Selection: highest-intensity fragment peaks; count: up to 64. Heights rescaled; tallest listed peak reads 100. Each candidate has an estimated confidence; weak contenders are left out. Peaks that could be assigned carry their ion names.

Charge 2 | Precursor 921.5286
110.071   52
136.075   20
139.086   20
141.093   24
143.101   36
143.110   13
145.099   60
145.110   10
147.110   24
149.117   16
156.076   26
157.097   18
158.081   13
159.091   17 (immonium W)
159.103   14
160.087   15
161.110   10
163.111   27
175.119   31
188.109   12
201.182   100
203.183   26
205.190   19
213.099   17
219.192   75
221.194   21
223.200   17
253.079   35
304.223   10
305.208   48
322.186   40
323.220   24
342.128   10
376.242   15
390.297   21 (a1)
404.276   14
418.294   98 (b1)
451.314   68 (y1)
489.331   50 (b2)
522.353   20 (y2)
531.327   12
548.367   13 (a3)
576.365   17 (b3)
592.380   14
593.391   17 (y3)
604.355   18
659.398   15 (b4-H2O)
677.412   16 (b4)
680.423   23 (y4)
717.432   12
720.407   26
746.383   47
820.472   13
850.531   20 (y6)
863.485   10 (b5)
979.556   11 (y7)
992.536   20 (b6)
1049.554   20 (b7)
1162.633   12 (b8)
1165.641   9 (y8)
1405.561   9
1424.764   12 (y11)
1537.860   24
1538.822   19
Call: (itraq8)-LASTWEGISAAK(itraq8) [firm]
Monoisotopic mass: 1841.0508 Da; Precursor error: -4.4 ppm; Explained intensity: 31%; Bond coverage: 11 of 11; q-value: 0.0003; Source protein: Transaldolase (C7M84_011274, A0A3R7M947); Protein's organism: Penaeus vannamei; Observed mass: 1841.043 Da; Residues whose order the peaks leave open: none

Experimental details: Source organism: Penaeus vannamei. Experimental condition: material: hepatopancreas; treatment: white spot syndrome virus infection; time: 12 h post infection. The enzyme used for digestion was trypsin. The mass spectrometer was Q Exactive HF.